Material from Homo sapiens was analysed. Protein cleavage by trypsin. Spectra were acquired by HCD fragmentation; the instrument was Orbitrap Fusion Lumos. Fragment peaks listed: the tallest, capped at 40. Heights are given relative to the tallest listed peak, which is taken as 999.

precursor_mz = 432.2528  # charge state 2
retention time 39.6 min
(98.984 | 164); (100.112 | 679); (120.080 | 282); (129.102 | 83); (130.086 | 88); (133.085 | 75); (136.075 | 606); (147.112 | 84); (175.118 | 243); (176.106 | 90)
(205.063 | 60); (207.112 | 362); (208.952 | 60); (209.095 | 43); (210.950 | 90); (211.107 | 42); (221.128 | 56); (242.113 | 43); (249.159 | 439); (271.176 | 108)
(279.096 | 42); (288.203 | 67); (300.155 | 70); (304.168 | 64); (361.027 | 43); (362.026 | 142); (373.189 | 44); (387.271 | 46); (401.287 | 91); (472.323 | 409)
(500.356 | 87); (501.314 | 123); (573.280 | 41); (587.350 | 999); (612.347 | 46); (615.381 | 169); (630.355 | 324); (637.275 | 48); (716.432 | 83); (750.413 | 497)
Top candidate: LYDALLR, probability 0.99
Monoisotopic mass: 862.4913 Da; Mass error: -0.2 ppm; Backbone bonds with an ion: 6 of 6; Source protein: Glycogen [starch] synthase, liver (GYS2, P54840); Location: 404-410; Observed mass: 862.491 Da; Stretches of unproven order: none
Matched peaks:
136.075: Y immonium
175.118: y1
249.159: a2
271.176: y2-NH3
279.096: int. YD
288.203: y2
300.155: int. DAL
401.287: y3
472.323: y4
587.350: y5
750.413: y6